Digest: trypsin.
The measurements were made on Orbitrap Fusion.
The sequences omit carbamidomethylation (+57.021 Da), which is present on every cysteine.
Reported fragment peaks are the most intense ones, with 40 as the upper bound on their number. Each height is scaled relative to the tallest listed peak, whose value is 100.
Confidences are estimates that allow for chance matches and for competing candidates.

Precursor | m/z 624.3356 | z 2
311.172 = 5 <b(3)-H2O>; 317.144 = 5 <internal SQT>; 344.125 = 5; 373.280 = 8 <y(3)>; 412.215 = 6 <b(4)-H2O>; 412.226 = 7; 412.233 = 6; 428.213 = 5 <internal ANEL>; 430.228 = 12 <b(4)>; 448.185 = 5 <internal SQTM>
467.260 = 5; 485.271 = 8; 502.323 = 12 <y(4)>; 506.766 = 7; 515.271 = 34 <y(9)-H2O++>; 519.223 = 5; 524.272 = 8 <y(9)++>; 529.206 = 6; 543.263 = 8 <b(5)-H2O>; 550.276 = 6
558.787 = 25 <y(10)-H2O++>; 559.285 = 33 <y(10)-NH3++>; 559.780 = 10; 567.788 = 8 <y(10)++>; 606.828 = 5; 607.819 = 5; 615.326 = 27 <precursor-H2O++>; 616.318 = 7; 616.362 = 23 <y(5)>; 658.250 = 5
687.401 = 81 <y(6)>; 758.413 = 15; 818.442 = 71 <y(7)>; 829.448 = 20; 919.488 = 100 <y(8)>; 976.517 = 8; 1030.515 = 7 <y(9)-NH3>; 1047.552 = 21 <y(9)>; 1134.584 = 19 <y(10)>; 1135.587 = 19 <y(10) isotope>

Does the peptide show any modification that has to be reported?
No, none to report.

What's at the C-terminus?
Residue: lysine (K).

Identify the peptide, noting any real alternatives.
{"LSQTMANELLK": 0.99}

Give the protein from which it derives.
2-amino-3-ketobutyrate coenzyme A ligase (kbl, A0ABY0LDL3, Flavobacterium anhuiense), residues 337 to 347.

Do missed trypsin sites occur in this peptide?
Zero.

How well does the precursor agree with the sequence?
Taking 624.3368 as the calculated m/z, the error equals -2.0 ppm.